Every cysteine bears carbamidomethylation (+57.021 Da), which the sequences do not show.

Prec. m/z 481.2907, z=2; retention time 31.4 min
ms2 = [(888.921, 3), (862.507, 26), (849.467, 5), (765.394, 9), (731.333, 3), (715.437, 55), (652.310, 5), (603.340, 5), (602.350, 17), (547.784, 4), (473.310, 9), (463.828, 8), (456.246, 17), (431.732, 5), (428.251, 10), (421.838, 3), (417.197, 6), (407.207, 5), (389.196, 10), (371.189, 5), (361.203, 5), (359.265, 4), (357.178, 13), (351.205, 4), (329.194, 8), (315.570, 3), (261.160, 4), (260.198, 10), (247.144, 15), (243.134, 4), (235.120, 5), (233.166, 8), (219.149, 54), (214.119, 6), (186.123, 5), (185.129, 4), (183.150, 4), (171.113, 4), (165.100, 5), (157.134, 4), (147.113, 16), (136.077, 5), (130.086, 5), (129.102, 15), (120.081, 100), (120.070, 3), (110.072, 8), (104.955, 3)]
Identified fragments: 147.113 y1; 260.198 y2; 359.265 y3; 473.310 y4; 602.350 y5; 715.437 y6; 862.507 y7; 247.144 b2; 129.102 y1-H2O; 130.086 y1-NH3; 219.149 a2; 186.123 internal NV-CO; 214.119 internal NV; 233.166 internal FL-CO; 243.134 internal LE; 261.160 internal FL; 357.178 internal LEN; 456.246 internal LENV; 120.081 immonium F
Proposed peptide: VFLENVIK - confident
Explained intensity: 71%
Backbone bonds with an ion: 7 of 7
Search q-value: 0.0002
Observed mass: 960.567 Da

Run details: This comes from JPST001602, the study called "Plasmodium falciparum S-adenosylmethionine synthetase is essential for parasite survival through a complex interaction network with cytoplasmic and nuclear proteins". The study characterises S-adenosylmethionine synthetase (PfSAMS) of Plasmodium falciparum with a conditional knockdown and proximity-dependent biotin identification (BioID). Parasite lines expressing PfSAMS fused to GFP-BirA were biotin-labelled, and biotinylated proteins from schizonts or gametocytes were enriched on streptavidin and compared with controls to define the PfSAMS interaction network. Sample details: organism: Plasmodium falciparum; strain: NF54; extract: streptavidin pull-down of biotinylated proteins; method: nanoLC-MS/MS Orbitrap Exploris 480 DDA positive mode. Proteins were proteolysed with trypsin. Fragmentation | HCD.